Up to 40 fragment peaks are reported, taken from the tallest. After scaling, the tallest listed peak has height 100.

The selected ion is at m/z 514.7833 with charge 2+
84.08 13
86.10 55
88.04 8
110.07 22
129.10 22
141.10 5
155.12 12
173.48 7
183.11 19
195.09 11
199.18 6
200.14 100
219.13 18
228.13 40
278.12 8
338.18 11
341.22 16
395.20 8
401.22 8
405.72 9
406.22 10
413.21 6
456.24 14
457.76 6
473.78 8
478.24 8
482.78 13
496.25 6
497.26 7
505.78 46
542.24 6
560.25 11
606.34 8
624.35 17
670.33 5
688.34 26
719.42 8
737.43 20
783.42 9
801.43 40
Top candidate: NLLKM(ox)GHTV, probability 0.98
Calculated monoisotopic mass: 1027.5485 Da
Intensity explained: 80%
Backbone bonds with an ion: 7 of 8
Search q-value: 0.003
Protein's organism: Homo sapiens
Matched peaks: 84.08 immonium K-NH3, 86.10 immonium L/I, 110.07 immonium H, 195.09 GH internal, 200.14 a2+, 219.13 y2+, 228.13 b2+, 338.18 y3-H2O+, 341.22 b3+, 395.20 y4-H2O+, 401.22 y7++, 405.72 b7++, 413.21 y4+, 456.24 b8++, 457.76 y8++, 482.78 prec-CH4SO++, 496.25 y5-CH4SO+, 505.78 prec-H2O++, 542.24 y5-H2O+, 560.25 y5+, 624.35 y6-CH4SO+, 670.33 y6-H2O+, 688.34 y6+, 737.43 y7-CH4SO+, 783.42 y7-H2O+, 801.43 y7+

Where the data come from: The sample material stems from Homo sapiens. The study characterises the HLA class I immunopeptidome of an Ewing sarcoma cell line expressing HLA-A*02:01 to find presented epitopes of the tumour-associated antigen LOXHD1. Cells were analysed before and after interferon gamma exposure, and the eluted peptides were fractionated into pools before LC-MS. Sample conditions: run type: fraction series; strain: SK-N-MC expressing HLA-A*02:01; material: cells; health: Ewing sarcoma; treatment: interferon gamma; dose: 100 IU/mL; time: 24 h; extract: HLA class I peptides (bb7.2 immunoprecipitation); fraction: 8. The peptides went into the measurement without being digested by a protease. Acquired on Orbitrap Fusion with HCD.